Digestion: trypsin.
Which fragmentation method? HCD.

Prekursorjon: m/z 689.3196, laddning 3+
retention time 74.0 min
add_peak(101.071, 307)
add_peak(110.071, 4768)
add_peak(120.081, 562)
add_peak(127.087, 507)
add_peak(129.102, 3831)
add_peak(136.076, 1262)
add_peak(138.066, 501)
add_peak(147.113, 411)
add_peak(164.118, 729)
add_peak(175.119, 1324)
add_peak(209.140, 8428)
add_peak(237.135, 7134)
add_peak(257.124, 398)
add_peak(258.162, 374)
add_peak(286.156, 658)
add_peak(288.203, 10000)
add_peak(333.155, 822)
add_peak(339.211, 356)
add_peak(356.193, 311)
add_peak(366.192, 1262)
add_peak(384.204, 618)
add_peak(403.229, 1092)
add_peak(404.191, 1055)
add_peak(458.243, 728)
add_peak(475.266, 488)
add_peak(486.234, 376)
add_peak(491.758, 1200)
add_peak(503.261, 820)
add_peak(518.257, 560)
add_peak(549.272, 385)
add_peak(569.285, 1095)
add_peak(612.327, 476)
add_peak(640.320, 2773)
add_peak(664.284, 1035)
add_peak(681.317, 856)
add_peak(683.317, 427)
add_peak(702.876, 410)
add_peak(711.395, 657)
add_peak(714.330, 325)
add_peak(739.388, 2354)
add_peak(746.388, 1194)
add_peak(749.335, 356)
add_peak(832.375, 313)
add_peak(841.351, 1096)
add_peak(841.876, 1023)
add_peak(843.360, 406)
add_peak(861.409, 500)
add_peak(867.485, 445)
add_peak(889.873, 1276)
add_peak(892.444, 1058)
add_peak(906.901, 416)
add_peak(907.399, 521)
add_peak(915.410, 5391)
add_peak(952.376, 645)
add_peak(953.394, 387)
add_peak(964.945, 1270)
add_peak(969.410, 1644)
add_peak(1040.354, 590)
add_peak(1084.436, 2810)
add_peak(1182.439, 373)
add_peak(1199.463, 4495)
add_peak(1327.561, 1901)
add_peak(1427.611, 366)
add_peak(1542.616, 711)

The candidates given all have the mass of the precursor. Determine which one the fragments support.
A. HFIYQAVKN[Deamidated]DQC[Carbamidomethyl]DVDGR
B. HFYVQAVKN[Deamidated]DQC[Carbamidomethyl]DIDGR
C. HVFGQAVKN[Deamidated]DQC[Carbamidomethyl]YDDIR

The answer is HVFGQAVKN[Deamidated]DQC[Carbamidomethyl]YDDIR, option C. In terms of matched b and y ions, the counts are 2 for A, 2 for B and 24 for C.

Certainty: near certain, 99%
Peak identities: 101.071 Imm-Q, 110.071 Imm-H, 120.081 Imm-F, 136.076 Imm-Y, 175.119 y1, 209.140 a2, 237.135 b2, 257.124 int(GQA), 288.203 y2, 333.155 int(FGQ), 356.193 int(GQAV), 366.192 b3-H2O, 384.204 b3, 403.229 y3, 404.191 int(FGQA), 491.758 b9++, 518.257 y4, 549.272 b10++, 569.285 b5, 612.327 a6, 640.320 b6, 664.284 y10++, 681.317 y5, 683.317 precursor-H2O+++, 711.395 a7, 739.388 b7, 749.335 y12++, 841.351 y6, 841.876 y14++, 867.485 b8, 889.873 b15++, 906.901 y15-NH3++, 907.399 y15-NH3++ 13C, 915.410 y15++, 952.376 y7-NH3, 964.945 y16++, 969.410 y7, 1084.436 y8, 1182.439 y9-NH3, 1199.463 y9, 1327.561 y10